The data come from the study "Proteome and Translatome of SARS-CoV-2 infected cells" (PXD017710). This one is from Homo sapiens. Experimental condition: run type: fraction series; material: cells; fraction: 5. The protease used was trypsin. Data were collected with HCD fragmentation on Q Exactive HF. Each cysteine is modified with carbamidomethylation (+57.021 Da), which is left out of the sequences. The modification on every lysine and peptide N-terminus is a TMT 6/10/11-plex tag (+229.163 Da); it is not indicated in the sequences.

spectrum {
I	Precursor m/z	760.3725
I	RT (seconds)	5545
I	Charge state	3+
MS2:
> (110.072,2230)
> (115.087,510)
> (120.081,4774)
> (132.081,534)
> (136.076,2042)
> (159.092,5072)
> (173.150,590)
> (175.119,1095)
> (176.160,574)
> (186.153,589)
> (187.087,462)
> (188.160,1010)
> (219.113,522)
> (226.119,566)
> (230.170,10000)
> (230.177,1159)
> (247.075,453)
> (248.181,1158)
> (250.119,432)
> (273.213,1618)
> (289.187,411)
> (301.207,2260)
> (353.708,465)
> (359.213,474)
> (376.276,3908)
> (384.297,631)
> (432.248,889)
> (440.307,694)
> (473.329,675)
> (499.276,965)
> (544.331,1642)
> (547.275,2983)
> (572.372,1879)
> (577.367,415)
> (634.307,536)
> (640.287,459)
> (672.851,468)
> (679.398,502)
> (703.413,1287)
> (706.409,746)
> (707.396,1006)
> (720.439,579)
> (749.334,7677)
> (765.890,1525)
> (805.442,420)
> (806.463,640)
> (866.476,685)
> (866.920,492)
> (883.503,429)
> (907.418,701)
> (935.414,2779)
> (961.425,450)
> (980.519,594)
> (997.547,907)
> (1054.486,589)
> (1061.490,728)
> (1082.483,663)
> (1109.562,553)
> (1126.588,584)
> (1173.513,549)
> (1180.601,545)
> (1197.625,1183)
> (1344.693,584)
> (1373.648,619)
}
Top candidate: AMDSDWFAENYMGRK
Chance of being right: 99%
Elemental formula: C95[13C]8H153N23[15N]2O29S2
Error: +1.8 ppm
Share of listed intensity explained: 73%
Cleavages seen: 12 of 14
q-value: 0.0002
Source protein: Trifunctional enzyme subunit beta, mitochondrial (HADHB, P55084)
Observed mass: 2278.096 Da
Labelled peaks: 120.081 -> imm F, 136.076 -> imm Y, 159.092 -> imm W, 219.113 -> internal FA, 230.170 -> cleaved tag, 247.075 -> internal MD, 273.213 -> a1+, 301.207 -> b1+, 376.276 -> y1+, 432.248 -> b2+, 499.276 -> y6++, 547.275 -> b3+, 572.372 -> y3-NH3+, 634.307 -> b4+, 672.851 -> y9++, 703.413 -> y4-NH3+, 720.439 -> y4+, 749.334 -> b5+, 765.890 -> y10++, 866.476 -> y5-NH3+, 866.920 -> y12++, 883.503 -> y5+, 907.418 -> a6+, 935.414 -> b6+, 980.519 -> y6-NH3+, 997.547 -> y6+, 1054.486 -> a7+, 1082.483 -> b7+, 1109.562 -> y7-NH3+, 1126.588 -> y7+, 1180.601 -> y8-NH3+, 1197.625 -> y8+, 1344.693 -> y9+